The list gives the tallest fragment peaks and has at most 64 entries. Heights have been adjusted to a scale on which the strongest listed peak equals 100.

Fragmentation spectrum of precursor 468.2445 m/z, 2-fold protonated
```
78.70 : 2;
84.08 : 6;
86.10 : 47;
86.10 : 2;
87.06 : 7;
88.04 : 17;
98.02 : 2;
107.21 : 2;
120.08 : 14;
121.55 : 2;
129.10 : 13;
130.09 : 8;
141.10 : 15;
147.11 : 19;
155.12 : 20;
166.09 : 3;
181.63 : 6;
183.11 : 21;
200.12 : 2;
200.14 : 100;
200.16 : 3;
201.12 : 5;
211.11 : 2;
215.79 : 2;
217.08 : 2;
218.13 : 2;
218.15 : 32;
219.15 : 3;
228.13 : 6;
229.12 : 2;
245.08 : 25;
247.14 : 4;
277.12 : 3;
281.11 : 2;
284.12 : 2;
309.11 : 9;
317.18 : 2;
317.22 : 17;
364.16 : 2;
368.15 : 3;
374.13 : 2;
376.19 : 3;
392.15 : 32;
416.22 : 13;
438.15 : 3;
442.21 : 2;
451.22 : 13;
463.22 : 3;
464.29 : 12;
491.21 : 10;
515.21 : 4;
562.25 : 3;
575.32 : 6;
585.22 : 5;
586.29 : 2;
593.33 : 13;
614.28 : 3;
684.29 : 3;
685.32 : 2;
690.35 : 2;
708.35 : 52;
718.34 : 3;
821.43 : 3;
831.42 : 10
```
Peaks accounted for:
mz,ion
84.08,immonium K-NH3
86.10,immonium L/I
87.06,a1+
88.04,immonium D
120.08,immonium F
129.10,y1-H2O+
130.09,y1-NH3+
147.11,y1+
200.14,a2+
201.12,y2-NH3+
211.11,b2-NH3+
217.08,DE-CO internal
218.15,y2+
219.15,FV-CO internal
228.13,b2+
229.12,ID internal
245.08,DE internal
247.14,FV internal
277.12,EF internal
317.22,y3+
374.13,DEF-H2O internal
376.19,EFV internal
392.15,DEF internal
464.29,y4+
491.21,DEFV internal
575.32,y5-H2O+
593.33,y5+
690.35,y6-H2O+
708.35,y6+
718.34,b6+
Best hit: NIDEFVAK
P(correct): 99%
Lower-ranked matches: -
PTMs: none
Molecular formula: C42H66N10O14
Calculated monoisotopic mass: 934.4760 Da
Intensity explained: 73%
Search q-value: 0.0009
Measured neutral mass: 934.474 Da

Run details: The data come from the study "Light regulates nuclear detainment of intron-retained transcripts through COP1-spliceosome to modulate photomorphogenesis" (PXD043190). The sample was obtained from Arabidopsis thaliana. Experimental condition: genotype: DCS1 overexpression (YFP tag); treatment: immunoprecipitation bait DCS1 (YFP tag). Digestion was done with trypsin. The measurements used Orbitrap Fusion as the mass spectrometer and HCD for fragmentation.